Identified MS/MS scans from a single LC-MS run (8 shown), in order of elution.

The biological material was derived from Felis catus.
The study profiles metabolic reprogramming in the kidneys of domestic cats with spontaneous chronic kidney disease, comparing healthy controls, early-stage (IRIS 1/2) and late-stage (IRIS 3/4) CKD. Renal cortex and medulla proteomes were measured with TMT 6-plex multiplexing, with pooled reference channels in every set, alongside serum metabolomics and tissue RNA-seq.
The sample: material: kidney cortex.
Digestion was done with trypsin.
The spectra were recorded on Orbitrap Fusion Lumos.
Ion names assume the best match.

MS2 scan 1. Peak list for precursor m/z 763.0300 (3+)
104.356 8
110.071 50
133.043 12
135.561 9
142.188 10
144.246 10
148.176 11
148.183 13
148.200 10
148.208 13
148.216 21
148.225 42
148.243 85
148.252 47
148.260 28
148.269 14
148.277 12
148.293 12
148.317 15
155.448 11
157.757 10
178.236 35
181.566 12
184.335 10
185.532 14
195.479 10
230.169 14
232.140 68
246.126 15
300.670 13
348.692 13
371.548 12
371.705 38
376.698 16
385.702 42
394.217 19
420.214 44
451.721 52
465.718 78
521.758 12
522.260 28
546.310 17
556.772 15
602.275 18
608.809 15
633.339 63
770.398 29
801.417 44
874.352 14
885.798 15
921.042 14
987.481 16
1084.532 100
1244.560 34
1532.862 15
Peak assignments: imm(H) 110.071; imm(C(cam)) 133.043; whole tag 230.169; y2 232.140; b6-H2O++ 376.698; b6++ 385.702; b7++ 465.718; b8++ 522.260; b4 546.310; b9++ 602.275; b5 633.339; b6 770.398; y8 801.417; y10 987.481; y11 1084.532; y12 1244.560
Candidate: [+229.1629]-SAGTSHC[+57.0215]LC[+57.0215]PADAALQADGR - 90%
Formula: C89[13C]4H152N29[15N]O33S2; Theoretical neutral mass: 2286.0684 Da

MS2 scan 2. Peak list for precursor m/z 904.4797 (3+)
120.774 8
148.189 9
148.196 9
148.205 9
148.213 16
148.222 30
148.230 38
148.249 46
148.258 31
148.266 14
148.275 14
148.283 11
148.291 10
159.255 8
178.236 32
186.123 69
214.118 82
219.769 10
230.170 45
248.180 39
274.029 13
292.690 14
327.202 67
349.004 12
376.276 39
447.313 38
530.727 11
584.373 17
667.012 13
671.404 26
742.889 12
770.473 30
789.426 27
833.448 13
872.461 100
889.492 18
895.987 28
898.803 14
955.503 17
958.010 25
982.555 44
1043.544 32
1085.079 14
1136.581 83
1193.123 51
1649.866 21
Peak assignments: whole tag 230.170; y3++ 292.690; y4-H2O++ 327.202; y1 376.276; y2 447.313; y3 584.373; y4 671.404; y5 770.473; precursor-NH3+++ 898.803; y7 982.555
Candidate: [+229.1629]-NVIIWGNHSSTQYPDVSHAK[+229.1629] - 90%
Formula: C116[13C]8H189N31[15N]2O35; Theoretical neutral mass: 2710.4233 Da

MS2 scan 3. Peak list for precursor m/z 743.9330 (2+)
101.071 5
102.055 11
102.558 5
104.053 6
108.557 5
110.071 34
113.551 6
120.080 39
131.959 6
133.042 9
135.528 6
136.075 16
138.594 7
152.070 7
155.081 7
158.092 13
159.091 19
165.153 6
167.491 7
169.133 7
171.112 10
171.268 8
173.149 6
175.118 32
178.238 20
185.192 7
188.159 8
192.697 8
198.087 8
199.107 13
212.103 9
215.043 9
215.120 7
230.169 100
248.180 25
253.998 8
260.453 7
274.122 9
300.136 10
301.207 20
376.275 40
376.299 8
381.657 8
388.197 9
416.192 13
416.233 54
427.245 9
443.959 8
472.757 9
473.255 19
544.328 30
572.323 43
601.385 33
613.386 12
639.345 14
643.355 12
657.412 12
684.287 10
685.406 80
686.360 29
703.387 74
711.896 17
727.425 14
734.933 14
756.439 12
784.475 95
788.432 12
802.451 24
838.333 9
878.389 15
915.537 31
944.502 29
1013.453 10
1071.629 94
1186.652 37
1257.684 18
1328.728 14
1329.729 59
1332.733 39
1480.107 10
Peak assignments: imm(F) 120.080; PG internal 155.081; y1-NH3 158.092; GI internal 171.112; y1 175.118; PGG internal 212.103; whole tag 230.169; b1 301.207; PGGFG internal 416.192; b2 416.233; b3 473.255; a4 544.328; b4 572.323; a5 657.412; b5 685.406; y7-NH3 686.360; y7 703.387; precursor-H2O++ 734.933; b6 784.475; y8 802.451; y9 915.537; y11 1071.629; y12 1186.652
Candidate: [+229.1629]-ADGVLVPGGFGIR - 99%
Formula: C65[13C]4H112N17[15N]O18; Theoretical neutral mass: 1485.8507 Da

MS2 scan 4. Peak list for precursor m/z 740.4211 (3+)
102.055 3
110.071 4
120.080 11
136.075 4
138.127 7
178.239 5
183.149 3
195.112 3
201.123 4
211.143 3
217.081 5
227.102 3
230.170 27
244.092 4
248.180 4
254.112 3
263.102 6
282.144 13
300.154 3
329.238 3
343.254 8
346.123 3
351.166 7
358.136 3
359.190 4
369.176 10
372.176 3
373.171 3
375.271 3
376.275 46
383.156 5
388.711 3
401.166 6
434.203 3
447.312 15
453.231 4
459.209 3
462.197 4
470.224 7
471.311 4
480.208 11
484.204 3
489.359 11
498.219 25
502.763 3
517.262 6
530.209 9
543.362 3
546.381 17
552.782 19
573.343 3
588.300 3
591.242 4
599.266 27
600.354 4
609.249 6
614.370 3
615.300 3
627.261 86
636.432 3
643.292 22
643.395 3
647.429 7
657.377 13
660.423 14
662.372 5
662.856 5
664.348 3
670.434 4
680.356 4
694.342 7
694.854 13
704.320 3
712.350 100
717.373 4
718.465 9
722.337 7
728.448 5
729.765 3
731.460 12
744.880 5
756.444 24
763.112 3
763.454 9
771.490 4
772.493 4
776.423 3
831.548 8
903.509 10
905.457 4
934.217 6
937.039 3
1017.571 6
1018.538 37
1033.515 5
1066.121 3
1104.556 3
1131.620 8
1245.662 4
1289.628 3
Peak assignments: imm(E) 102.055; whole tag 230.170; b1 329.238; y1 376.275; y2 447.312; y3 546.381; y4 647.429; b4 662.372; y5 718.465; b6 776.423; y6 831.548; b7 905.457; b8 1033.515; b9 1104.556; b11 1289.628
Candidate: [+229.1629]-VSVM[+15.9949]GGEQAANVLATVAK[+229.1629] - 90%
Formula: C90[13C]8H169N23[15N]2O30S; Theoretical neutral mass: 2218.2397 Da

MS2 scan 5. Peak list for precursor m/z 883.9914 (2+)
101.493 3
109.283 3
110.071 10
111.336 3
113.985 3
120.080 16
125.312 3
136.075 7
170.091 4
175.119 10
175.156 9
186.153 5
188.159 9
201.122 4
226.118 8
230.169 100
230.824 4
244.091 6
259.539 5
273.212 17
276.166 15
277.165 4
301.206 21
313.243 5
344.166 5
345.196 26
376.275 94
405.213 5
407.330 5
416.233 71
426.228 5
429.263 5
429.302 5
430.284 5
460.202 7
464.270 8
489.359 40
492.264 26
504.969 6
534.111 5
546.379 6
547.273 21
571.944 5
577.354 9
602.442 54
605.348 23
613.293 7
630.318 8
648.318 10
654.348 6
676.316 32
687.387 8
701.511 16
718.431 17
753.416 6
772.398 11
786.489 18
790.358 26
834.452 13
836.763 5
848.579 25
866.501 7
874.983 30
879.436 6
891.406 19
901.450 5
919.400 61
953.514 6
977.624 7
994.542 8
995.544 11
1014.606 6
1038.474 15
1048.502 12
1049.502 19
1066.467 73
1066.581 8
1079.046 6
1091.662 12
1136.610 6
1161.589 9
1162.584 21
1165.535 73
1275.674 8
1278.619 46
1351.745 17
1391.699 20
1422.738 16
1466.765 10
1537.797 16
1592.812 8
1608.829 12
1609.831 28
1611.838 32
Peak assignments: imm(F) 120.080; whole tag 230.169; EN internal 244.091; a1 273.212; b1 301.206; y1 376.275; b2 416.233; y2 489.359; b3 547.273; y3 602.442; a4 648.318; b4 676.316; y4 701.511; b5 790.358; y5 848.579; precursor-H2O++ 874.983; a6 891.406; b6 919.400; y6 977.624; a7 1038.474; b7 1066.467; y7 1091.662; b8 1165.535; b9 1278.619; y9 1351.745; b10 1391.699; y10 1466.765
Candidate: [+229.1629]-ADMENEFVLIK[+229.1629] - 99%
Formula: C74[13C]8H133N15[15N]2O23S; Theoretical neutral mass: 1765.9690 Da

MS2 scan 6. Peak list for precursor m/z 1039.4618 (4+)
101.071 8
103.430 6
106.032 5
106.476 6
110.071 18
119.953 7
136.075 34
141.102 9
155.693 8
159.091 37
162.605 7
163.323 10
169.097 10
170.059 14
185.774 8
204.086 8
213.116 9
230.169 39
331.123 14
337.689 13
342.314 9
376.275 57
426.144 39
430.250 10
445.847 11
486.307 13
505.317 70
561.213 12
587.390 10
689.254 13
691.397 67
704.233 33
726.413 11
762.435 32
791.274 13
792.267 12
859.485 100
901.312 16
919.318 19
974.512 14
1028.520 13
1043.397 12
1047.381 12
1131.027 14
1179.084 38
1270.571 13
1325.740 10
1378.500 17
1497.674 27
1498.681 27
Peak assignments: imm(Q) 101.071; imm(H) 110.071; imm(Y) 136.075; PA-CO internal 141.102; imm(W) 159.091; PA internal 169.097; whole tag 230.169; DSQ internal 331.123; y3-NH3++ 337.689; y1 376.275; b3 426.144; y5++ 430.250; y2 505.317; b11++ 689.254; y3 691.397; b5 704.233; y4 762.435; y5 859.485; b7-H2O 901.312; b7 919.318; y6 974.512; b8 1047.381
Candidate: [+42.0106]-MDHYDSQQTNDYMQPEEDWDRDLLLDPAWEK[+229.1629] - 90%
Formula: C178[13C]4H261N44[15N]O63S2; Theoretical neutral mass: 4153.8149 Da

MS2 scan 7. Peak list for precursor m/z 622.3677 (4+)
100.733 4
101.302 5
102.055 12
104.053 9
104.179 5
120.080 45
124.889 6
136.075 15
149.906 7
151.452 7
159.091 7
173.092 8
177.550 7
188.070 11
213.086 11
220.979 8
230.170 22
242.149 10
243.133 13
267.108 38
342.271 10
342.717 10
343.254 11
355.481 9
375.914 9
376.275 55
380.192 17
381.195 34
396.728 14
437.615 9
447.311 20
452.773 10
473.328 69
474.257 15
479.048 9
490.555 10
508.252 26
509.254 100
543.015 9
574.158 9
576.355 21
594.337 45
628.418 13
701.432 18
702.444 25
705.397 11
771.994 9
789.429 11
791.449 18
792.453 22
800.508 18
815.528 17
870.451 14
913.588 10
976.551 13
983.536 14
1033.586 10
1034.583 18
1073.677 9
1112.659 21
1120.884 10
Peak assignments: imm(E) 102.055; whole tag 230.170; y1 376.275; y2 447.311; y3 576.355; b4 628.418; y4 705.397; b6 800.508; b7 913.588; y7 976.551
Candidate: [+229.1629]-VLSVTAIQENLISALEEAK[+229.1629] - 90%
Formula: C105[13C]8H194N24[15N]2O35; Theoretical neutral mass: 2485.4409 Da

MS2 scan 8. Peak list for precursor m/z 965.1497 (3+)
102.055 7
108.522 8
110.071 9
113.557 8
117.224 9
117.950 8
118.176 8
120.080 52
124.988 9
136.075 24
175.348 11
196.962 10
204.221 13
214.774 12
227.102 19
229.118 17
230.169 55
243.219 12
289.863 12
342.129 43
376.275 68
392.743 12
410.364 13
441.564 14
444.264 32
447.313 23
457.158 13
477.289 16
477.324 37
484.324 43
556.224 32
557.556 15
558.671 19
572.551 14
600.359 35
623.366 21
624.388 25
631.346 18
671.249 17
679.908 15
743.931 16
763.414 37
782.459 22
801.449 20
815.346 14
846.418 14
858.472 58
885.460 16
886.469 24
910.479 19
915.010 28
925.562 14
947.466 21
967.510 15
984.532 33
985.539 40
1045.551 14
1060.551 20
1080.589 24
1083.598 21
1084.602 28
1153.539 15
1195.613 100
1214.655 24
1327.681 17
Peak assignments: imm(E) 102.055; imm(F) 120.080; imm(Y) 136.075; whole tag 230.169; DPE internal 342.129; y1 376.275; DPED internal 457.158; y2 477.324; PEDVD internal 556.224; b4 600.359; y3 624.388; b5 763.414; y5 782.459; b6 910.479; b7 967.510; b8 1080.589; b9 1195.613
Candidate: [+229.1629]-GVVDYFGLDPEDVDVMMGTFTK[+229.1629] - 90%
Formula: C125[13C]8H203N25[15N]2O40S2; Theoretical neutral mass: 2892.4331 Da